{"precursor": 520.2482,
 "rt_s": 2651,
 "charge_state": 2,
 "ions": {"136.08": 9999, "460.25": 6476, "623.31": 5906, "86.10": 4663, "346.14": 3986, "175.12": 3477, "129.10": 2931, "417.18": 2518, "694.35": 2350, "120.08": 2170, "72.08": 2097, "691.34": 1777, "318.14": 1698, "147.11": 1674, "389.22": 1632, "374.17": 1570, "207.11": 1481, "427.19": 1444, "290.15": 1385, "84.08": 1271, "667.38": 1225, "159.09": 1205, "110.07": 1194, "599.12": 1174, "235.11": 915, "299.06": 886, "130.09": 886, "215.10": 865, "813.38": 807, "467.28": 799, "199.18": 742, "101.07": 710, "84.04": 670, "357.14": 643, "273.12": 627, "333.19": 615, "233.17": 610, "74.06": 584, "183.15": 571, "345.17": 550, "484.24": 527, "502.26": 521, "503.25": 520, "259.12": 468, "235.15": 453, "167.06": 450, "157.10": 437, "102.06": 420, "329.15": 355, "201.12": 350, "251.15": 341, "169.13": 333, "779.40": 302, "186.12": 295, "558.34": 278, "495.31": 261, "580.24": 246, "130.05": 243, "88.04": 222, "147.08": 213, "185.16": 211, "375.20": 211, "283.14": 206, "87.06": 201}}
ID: [Gln->pyro-Glu]-QAYAYAVDR (firm, 99%)
Chemical formula: C47H66N12O15 | Monoisotopic mass: 1038.4771 Da | Precursor error: +4.6 ppm | Share of listed intensity explained: 56% | Cleavages seen: 6 of 8 | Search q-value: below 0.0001 | Protein match: FAD/NAD(P)-binding domain-containing protein (SMACR_08620, A0A8S8ZHC3) | Precursor neutral mass: 1038.482 Da | Order not fixed by the main ion series: Q1-Y3
Peak labels: 72.08 imm. V; 84.04 a(1); 88.04 imm. D; 101.07 imm. Q; 136.08 imm. Y; 175.12 y(1); 207.11 AY-CO internal; 215.10 VD internal; 235.11 AY internal; 273.12 y(2)-NH3; 290.15 y(2); 318.14 a(3); 346.14 b(3); 389.22 y(3); 417.18 b(4); 460.25 y(4); 580.24 b(5); 623.31 y(5); 694.35 y(6)

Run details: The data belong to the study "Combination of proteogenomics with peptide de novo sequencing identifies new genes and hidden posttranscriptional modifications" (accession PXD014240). organism=Sordaria macrospora. Recorded for this sample: strain: R19027 (wild type); genotype: wild type; genome: PRJNA391581; material: mycelium; time: 7 days; medium: BMM liquid medium; method: trypsin digestion, pH 8. Digestion of the proteins employed trypsin.